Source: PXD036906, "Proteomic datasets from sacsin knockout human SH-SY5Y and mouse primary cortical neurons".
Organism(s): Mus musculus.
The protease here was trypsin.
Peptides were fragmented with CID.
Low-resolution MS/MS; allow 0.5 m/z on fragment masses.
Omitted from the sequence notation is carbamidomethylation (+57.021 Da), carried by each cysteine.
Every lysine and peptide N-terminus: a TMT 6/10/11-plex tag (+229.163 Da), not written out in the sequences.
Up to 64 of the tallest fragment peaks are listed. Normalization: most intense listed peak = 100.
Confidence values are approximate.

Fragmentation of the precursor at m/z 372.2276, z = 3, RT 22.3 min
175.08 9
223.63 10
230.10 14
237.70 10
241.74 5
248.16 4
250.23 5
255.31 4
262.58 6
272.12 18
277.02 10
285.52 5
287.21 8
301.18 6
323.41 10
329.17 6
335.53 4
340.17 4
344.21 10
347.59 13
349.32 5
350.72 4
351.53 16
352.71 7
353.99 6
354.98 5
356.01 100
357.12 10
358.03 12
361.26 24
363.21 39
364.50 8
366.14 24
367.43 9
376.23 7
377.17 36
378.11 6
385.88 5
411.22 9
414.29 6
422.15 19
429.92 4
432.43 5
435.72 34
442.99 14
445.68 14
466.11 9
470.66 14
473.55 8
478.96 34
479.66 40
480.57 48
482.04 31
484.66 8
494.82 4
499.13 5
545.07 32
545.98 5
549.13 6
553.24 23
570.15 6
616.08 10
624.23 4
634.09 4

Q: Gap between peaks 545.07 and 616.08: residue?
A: Taking the difference yields 71.01, in agreement with alanine (A), residue mass 71.04.

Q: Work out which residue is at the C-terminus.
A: Residue: arginine (R).

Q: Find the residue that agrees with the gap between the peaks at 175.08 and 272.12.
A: The gap is 97.04, which matches proline (P), residue mass 97.05.

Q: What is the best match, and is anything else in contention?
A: FPAAARPR (0.95)

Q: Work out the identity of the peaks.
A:
175.08,y1
272.12,y2
344.21,b5²⁺
366.14,parent-H2O³⁺
377.17,b1
378.11,b1 isotope
422.15,b6²⁺
470.66,b7²⁺
499.13,y4
545.07,b3
545.98,b3 isotope
570.15,y5
616.08,b4

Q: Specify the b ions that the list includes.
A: b1, b3, b4, b5, b6 and b7.

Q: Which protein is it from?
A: Metabotropic glutamate receptor 5 (Grm5, Q3UVX5), residues 1006 to 1013.